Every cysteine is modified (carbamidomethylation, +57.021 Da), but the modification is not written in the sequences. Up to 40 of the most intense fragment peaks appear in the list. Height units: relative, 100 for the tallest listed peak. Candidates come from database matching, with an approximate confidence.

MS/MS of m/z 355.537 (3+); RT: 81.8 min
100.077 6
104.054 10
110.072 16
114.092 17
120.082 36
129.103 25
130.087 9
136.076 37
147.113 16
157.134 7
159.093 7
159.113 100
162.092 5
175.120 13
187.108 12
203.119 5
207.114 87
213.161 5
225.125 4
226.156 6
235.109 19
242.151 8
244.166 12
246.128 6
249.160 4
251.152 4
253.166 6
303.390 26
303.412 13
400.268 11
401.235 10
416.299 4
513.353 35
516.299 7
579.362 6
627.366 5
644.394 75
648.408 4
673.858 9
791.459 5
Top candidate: SVSFMIRPK (0.99)
Modified residues: none; Calculated mass: 1063.5848 Da; Explained intensity: 68%; Observed mass: 1063.589 Da; Stretches of unproven order: S1-V2
Assigned peaks:
a2 159.113
internal SF-CO 207.114
y5 644.394
immonium F 120.082
y4 513.353
y1-H2O 129.103
internal SF 235.109
y1 147.113
b2 187.108
y2 244.166
y3 400.268
internal MIR 401.235
immonium M 104.054
y1-NH3 130.087
y2-H2O 226.156
y5-NH3 627.366
y6 791.459

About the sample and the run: In terms of species, the sample is from Drosophila melanogaster. The sample was digested using trypsin. Peptide fragmentation: HCD.